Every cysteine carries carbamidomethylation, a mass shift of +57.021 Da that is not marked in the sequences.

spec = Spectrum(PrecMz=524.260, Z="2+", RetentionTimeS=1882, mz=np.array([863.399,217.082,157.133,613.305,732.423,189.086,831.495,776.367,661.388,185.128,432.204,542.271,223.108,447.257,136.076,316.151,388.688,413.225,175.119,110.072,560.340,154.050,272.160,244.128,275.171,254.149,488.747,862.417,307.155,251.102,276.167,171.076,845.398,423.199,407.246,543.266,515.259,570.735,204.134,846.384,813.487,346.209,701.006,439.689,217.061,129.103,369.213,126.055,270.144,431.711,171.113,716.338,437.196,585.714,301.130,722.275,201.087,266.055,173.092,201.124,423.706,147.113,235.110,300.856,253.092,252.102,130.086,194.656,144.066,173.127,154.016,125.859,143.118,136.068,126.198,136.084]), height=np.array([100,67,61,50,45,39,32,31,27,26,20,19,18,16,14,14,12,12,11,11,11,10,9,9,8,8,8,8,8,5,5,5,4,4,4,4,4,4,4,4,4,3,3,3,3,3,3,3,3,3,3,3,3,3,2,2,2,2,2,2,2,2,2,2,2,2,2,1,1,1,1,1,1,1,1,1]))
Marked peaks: H immonium = 110.07, Y immonium = 136.08, a_2 = 157.13, int. AQ[Deamidated]-CO = 173.09, int. LS-CO = 173.13, y_1 = 175.12, b_2 = 185.13, int. AQ[Deamidated] = 201.09, int. LS = 201.12, int. SY-CO = 223.11, int. YA = 235.11, int. SY = 251.10, b_3-H2O = 254.15, b_3 = 272.16, y_2 = 276.17, y_5^2+ = 307.16, y_6^2+ = 388.69, y_3 = 413.23, y_7-H2O^2+ = 423.20, y_7^2+ = 432.20, y_8^2+ = 488.75, p-H2O^2+ = 515.26, y_4 = 542.27, y_5 = 613.31, y_6 = 776.37, y_7 = 863.40
Possible sequences:
#1 ALSYAQ[Deamidated]HTR - probable, 90%
PTMs: deamidation on Q6
Molecular formula: C45H70N14O15
Theoretical neutral mass: 1046.5145 Da
Matched intensity: 54%
Stretches of unproven order: none

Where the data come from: Species of origin: Homo sapiens. Ions fragmented via HCD.